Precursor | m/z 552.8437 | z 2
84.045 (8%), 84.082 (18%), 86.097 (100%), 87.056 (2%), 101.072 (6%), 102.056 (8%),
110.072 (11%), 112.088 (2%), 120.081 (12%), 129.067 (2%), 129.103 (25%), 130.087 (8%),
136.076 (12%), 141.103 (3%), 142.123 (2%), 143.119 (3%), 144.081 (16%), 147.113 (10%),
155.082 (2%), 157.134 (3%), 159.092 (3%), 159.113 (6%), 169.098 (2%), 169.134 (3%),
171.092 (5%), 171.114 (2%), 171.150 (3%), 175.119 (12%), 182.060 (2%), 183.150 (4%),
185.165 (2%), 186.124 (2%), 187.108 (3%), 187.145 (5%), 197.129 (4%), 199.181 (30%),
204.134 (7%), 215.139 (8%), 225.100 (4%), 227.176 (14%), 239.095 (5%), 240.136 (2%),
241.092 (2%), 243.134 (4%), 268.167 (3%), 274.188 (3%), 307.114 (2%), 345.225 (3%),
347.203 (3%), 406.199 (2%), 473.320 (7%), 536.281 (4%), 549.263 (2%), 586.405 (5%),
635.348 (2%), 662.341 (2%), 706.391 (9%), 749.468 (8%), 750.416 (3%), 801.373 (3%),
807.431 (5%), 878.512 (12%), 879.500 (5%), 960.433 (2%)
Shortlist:
1. ILEYLAVRK, probability 0.99
Modified residues: none; Elemental formula: C52H89N13O13; Calculated mass: 1103.6703 Da; Precursor mass error: +2.3 ppm; Intensity explained: 60%; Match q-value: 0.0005; Source protein: Lon protease (lon, A0A0K2GGH6); Protein positions: 346-354; Measured neutral mass: 1103.673 Da; Residues the ladder does not order: A6-R8
Ion assignments: 86.10 Imm-L/I | 199.18 a2 | 129.10 y1-H2O | 84.08 Imm-K-NH3 | 227.18 b2 | 878.51 y7 | 136.08 Imm-Y | 147.11 y1 | 215.14 internal-LE-CO | 102.06 Imm-E | 130.09 y1-NH3 | 749.47 y6 | 84.05 Imm-E-H2O | 473.32 y4 | 586.41 y5 | 243.13 internal-LE | 143.12 internal-AV-CO | 112.09 Imm-R-NH3 | 406.20 internal-LEY | 171.11 internal-AV

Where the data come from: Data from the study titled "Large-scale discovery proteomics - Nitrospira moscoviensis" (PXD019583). The sample originates from Nitrospira moscoviensis. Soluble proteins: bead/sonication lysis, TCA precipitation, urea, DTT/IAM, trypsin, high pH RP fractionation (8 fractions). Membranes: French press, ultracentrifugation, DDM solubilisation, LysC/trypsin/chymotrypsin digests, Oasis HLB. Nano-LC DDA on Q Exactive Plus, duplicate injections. Experimental condition: strain: M-1; genome: NZ_CP011801.1; material: cells; medium: NOB mineral salts medium with nitrite; setting: membrane bioreactor, steady state; extract: membrane protein fraction (DDM solubilised). Digest: trypsin.